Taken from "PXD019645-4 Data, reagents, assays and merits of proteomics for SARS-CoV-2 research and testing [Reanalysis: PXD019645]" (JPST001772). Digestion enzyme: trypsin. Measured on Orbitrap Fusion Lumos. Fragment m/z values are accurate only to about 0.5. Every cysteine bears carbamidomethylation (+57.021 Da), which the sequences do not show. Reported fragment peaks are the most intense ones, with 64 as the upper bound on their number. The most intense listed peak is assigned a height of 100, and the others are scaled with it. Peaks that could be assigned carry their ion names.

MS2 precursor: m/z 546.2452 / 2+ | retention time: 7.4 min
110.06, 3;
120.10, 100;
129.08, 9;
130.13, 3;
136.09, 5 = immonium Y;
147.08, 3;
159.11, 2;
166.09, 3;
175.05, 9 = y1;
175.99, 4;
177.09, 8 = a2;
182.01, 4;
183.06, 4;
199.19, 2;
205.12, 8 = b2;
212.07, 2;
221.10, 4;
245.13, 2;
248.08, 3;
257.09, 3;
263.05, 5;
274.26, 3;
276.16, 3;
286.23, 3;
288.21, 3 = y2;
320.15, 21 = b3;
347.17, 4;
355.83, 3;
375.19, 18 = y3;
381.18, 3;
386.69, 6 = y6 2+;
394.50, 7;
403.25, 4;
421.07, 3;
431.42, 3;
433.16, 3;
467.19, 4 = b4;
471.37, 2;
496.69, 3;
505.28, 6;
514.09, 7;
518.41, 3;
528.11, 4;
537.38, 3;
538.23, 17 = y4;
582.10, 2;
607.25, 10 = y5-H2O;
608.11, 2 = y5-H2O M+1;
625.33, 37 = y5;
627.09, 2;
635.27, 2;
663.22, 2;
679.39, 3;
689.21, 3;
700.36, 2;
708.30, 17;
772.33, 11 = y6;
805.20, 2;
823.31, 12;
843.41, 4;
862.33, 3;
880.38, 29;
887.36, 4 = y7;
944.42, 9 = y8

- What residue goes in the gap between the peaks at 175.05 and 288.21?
  Difference 113.16, in line with leucine or isoleucine (L/I) (residue mass 113.08).

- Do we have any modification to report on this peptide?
  Yes. The peptide carries the following: oxidation on M4.

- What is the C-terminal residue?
  Arginine [R].

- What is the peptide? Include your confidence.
  FGDM(ox)SYSIR, probability 99%

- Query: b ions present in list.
  b2, b3 and b4.